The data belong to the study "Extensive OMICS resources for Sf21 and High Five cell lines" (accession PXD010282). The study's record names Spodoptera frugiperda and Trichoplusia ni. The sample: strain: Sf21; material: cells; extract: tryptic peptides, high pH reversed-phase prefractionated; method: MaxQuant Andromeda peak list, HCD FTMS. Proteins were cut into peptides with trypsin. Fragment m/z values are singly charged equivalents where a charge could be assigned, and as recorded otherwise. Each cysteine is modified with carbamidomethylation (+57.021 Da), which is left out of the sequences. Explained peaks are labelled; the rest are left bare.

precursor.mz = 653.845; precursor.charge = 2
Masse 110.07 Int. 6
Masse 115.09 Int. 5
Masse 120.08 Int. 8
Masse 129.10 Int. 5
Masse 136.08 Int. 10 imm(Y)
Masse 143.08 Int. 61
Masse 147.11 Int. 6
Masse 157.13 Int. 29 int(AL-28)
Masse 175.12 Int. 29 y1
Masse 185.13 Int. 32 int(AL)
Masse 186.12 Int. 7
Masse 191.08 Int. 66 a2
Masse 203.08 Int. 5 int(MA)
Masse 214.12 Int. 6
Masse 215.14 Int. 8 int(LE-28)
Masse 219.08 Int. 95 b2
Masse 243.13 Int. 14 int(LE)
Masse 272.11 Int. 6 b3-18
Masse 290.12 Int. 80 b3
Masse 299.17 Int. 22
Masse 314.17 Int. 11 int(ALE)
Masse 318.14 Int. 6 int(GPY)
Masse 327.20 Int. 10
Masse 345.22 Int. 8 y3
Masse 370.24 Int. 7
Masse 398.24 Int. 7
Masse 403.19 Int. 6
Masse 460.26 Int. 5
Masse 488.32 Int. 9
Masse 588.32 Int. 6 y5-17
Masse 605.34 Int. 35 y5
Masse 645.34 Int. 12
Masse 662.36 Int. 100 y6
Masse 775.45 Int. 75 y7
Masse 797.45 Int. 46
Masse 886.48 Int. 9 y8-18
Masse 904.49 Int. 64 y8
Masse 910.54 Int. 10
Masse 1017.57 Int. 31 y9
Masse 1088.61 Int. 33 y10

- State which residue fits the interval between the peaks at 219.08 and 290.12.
  The separation is 71.04, consistent with alanine (A) at residue mass 71.04.

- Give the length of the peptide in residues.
  12 residues in total.

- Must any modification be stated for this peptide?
  The answer is no.

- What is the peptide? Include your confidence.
  SMALELGPYGIR
ID confidence: confident

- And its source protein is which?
  SFRICE_008013 (SFRICE_008013, A0A2H1WQD7, Spodoptera frugiperda), residues 162 to 173 (shared; other genes: 2).

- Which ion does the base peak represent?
  At m/z 662.36 the ion is y6, which denotes the last 6 residues (GPYGIR), charge 1+.